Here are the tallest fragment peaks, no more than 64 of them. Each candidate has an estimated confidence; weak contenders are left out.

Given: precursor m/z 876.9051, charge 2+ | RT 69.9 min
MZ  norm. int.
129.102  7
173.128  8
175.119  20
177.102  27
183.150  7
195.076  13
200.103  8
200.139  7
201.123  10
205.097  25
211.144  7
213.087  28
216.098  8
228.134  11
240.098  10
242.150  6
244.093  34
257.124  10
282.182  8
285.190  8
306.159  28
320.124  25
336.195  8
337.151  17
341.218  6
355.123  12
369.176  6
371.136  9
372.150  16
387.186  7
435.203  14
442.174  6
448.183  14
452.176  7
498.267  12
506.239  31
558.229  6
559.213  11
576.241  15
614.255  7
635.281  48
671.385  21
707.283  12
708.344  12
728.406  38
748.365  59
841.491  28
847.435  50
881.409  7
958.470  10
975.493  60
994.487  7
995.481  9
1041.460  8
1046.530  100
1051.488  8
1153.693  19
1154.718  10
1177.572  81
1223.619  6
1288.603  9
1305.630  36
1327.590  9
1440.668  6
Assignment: GFDQQMAQVIEAEMR
Chance of being right: 99%
PTMs: none; Chemical formula: C73H117N21O25S2; Mass error: -0.8 ppm; Explained intensity: 68%; Protein: thioredoxin-disulfide reductase (NADPH) (PSYICH_LOCUS8574, A0A9P0GGZ1); Residues: 273-287; Protein's organism: Psylliodes chrysocephalus; Observed mass: 1751.796 Da
Ions assigned:
175.119	y1
177.102	a2
200.103	internal AQ
200.139	internal QV-CO
205.097	b2
216.098	internal DQ-CO
228.134	internal QV
244.093	internal DQ
257.124	internal QQ
306.159	y2
320.124	b3
341.218	internal QVI
372.150	internal DQQ
435.203	y3
448.183	b4
506.239	y4
558.229	b5-H2O
559.213	b5-NH3
576.241	b5
635.281	y5
707.283	b6
708.344	y12-H2O 2+
748.365	y6
847.435	y7
958.470	y8-NH3
975.493	y8
1046.530	y9
1177.572	y10
1288.603	y11-NH3
1305.630	y11

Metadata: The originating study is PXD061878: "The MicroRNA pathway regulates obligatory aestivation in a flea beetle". The sample material stems from Psylliodes chrysocephalus. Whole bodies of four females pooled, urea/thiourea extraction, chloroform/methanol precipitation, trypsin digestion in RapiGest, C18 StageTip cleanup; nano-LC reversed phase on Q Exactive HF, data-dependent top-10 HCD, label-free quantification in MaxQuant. Digestion enzyme: trypsin. The fragmentation method was HCD.